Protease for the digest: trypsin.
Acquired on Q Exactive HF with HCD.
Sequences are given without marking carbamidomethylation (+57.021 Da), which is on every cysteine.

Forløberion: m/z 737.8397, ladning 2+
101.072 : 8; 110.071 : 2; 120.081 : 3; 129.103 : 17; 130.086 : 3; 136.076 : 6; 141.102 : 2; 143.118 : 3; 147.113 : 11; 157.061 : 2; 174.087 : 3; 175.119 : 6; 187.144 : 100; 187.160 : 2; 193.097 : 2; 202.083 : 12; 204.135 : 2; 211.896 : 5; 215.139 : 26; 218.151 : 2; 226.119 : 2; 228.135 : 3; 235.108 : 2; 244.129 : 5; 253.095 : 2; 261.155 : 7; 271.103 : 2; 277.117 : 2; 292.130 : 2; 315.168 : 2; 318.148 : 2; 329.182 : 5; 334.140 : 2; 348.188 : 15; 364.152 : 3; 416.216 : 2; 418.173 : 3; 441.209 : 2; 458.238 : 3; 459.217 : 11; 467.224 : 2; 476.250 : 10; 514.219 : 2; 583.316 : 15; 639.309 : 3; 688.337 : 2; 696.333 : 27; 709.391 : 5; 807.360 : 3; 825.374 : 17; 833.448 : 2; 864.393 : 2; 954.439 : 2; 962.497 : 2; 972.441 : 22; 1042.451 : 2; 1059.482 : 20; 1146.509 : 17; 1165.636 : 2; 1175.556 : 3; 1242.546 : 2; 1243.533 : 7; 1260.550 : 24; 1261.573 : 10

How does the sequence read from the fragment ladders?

The precursor sits at m/z 737.8397 with charge 2+, so the neutral mass is 1473.665 Da.

y series, reading in from the C-terminus, initial value water plus a proton (19.018):
y1 147.113: +128.095 = K
y2 261.155: +114.042 = N
y3 348.188: +87.033 = S
y4 476.250: +128.062 = Q
y5 639.309: +163.059 = Y
y6 696.333: +57.024 = G
y7 825.374: +129.041 = E
y8 972.441: +147.067 = F
y9 1059.482: +87.041 = S
y10 1146.509: +87.027 = S
y11 1260.550: +114.041 = N
Step from the final y ion to the whole peptide (MH+): 214.12 = a gap consistent with L/I + T

b ions in order from the N-terminus, measured from a proton (1.007):
b2 215.139: +214.132 = a gap consistent with L/I + T
b3 329.182: +114.043 = N
b4 416.216: +87.034 = S

Combined: [gap 214.132]NSSFEGYQSNK. These steps give only the mass of each gap.

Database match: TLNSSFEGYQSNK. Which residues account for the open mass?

- TL: calculated 214.132, observed 214.132
Total: 1473.674 Da calculated, 1473.665 Da from the precursor.

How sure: 0.90
Peaks accounted for: imm. Q 101.072, imm. F 120.081, y1-H2O 129.103, y1-NH3 130.086, imm. Y 136.076, y1 147.113, internal-NS-CO 174.087, a2 187.144, internal-NS 202.083, b2 215.139, internal-LN 228.135, internal-SF 235.108, y2-NH3 244.129, y2 261.155, internal-FE 277.117, internal-YQ 292.130, internal-LNS 315.168, b3 329.182, internal-FEG 334.140, y3 348.188, internal-SFE 364.152, b4 416.216, y4-H2O 458.238, y4-NH3 459.217, y4 476.250, y5 639.309, y6 696.333, y7-H2O 807.360, y7 825.374, y8-H2O 954.439, y8 972.441, y9-NH3 1042.451, y9 1059.482, y10 1146.509, y11-H2O 1242.546, y11-NH3 1243.533, y11 1260.550